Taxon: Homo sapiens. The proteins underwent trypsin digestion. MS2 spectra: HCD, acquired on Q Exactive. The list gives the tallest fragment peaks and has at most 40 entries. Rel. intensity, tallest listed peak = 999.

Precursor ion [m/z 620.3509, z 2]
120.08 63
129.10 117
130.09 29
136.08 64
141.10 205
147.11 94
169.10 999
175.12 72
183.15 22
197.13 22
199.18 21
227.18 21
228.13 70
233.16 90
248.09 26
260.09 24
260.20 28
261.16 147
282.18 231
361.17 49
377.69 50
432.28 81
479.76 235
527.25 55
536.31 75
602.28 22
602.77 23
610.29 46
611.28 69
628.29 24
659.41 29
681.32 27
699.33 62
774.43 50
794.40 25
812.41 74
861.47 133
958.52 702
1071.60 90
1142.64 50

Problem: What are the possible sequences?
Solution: PALPSDVQTAIK (very strong)

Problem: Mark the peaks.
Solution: 169.10: b2+ | 958.52: y9+ | 479.76: y9++ | 282.18: b3+ | 141.10: a2+ | 861.47: y8+ | 129.10: y1-H2O+ | 147.11: y1+ | 1071.60: y10+ | 432.28: y4+ | 536.31: y10++ | 228.13: VQ internal | 527.25: PSDVQ internal | 774.43: y7+ | 1142.64: y11+ | 659.41: y6+ | 130.09: y1-NH3+ | 260.20: y2+ | 628.29: PSDVQT internal

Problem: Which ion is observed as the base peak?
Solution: m/z: 169.10 | Ion: b2+ | Description: the first 2 residues (PA), charge 1+